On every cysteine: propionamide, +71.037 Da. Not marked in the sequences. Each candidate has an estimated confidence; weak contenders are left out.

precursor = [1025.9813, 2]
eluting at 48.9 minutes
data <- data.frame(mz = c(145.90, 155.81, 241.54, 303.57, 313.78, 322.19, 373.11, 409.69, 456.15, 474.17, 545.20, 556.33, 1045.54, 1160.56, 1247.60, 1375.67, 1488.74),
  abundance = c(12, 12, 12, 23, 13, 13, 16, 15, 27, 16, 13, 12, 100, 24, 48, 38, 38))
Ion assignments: 322.19 y2 | 1045.54 y8 | 1160.56 y9 | 1247.60 y10 | 1375.67 y11 | 1488.74 y12 | 373.11 b3-H2O | 474.17 b4-H2O | 545.20 b5-H2O
Peptide call: ENM[Oxidation]TALQSDPQQQELFR (90%)
Elemental formula: C85H135N25O32S | Monoisotopic mass: 2049.9426 Da | Mass error: +2.7 ppm | Taxon: Bos taurus | Observed mass: 2049.948 Da

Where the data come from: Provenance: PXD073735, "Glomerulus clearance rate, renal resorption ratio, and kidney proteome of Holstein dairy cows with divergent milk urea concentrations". The sample is from Bos taurus. Sample details: strain: German Holstein; material: kidney cortex and medulla; medium: total mixed ration, 15% crude protein. The peptides come from proteins digested with trypsin. Note that the instrument was Q Exactive HF.